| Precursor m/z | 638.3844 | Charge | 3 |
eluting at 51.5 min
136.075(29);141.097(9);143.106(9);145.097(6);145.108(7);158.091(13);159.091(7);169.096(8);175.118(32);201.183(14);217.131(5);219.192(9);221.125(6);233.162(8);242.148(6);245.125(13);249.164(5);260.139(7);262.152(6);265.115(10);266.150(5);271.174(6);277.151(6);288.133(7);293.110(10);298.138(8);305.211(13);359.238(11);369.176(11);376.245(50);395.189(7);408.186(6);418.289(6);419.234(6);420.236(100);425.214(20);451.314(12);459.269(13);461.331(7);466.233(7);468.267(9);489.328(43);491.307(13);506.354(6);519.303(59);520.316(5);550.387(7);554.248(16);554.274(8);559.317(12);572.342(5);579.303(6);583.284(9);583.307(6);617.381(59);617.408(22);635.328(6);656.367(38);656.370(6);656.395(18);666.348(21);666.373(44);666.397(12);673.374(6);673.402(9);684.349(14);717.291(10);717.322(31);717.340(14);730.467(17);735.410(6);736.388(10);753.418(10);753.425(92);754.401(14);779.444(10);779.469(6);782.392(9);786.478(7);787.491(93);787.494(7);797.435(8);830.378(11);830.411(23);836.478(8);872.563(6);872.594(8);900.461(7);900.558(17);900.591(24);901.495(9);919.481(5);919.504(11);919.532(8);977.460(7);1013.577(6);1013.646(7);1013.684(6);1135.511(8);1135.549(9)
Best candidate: [+304.2054]-ALQLGLLFPPAEALR
ID confidence: very high
Modifications: an iTRAQ 8-plex tag on the N-terminus; Formula: C83[13C]7H149N22[15N]O22; Theoretical neutral mass: 1912.1453 Da; Protein's organism: Felis catus
Peak labels:
175.118  y1
359.238  y3
559.317  y5
656.370  y6
753.425  y7
1013.577  y9
376.245  b1
489.328  b2
617.381  b3
730.467  b4
787.494  b5
900.591  b6
1013.684  b7
158.091  y1-17
271.174  y2-17
735.410  y7-18
736.388  y7-17
461.331  a2
266.150  internal PPA
298.138  internal PAE
369.176  internal PAEA
395.189  internal PPAE
305.211  intact tag

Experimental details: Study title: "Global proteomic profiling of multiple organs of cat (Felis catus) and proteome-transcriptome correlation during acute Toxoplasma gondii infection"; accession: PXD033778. Material from Felis catus was analysed. The peptides result from digestion with trypsin. Tandem mass spectra were obtained on TripleTOF 5600.